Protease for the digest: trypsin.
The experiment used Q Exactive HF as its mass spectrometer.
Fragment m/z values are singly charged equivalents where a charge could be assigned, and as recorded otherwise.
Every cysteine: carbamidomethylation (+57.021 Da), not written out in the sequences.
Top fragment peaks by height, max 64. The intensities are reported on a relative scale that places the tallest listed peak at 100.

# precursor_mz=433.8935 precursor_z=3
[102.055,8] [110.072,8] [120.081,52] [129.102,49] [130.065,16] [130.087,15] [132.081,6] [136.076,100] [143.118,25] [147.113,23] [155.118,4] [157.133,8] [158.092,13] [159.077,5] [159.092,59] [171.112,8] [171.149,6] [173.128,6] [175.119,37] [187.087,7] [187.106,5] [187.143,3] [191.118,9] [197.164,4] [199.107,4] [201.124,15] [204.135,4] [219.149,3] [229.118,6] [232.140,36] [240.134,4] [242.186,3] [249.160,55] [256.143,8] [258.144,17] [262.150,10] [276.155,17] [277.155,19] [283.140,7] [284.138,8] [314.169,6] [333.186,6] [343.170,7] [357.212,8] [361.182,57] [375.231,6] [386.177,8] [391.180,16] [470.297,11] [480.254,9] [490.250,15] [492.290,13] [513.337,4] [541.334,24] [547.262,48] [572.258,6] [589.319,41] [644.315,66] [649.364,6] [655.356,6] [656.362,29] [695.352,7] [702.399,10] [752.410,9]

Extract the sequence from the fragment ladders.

From precursor m/z 433.8935 and charge 3+, the neutral mass comes to 1298.659 Da.

The y series is read from the C-terminus and starts from water plus a proton (19.018):
y1 175.119: +156.101 = R
y2 232.140: +57.021 = G
y3 361.182: +129.042 = E
y4 547.262: +186.080 = W
y5 644.315: +97.053 = P
Step from the final y ion to the whole peptide (MH+): 655.35 = an unassigned stretch

b series read N-terminus first; origin at a proton (1.007):
b2 242.186: +241.179 = maybe K + L/I; order not shown
b3 357.212: +115.026 = D
b4 470.297: +113.085 = L/I
b5 541.334: +71.037 = A
b6 656.362: +115.028 = D

The steps fix <241.179>DLADPWEGR, where a mass stands for residues that they leave open. I and L are not distinguished.

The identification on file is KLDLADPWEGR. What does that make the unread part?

The gap of 241.179 is KL, calculated 241.179.
The whole peptide comes to 1298.662 Da, against 1298.659 measured.

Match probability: 0.99
Fragment matches:
644.315	y5
159.092	immonium W
361.182	y3
547.262	y4
175.119	y1
232.140	y2
656.362	b6
541.334	b5
158.092	y1-NH3
470.297	b4
102.055	immonium E
357.212	b3
343.170	y3-H2O
513.337	a5
242.186	b2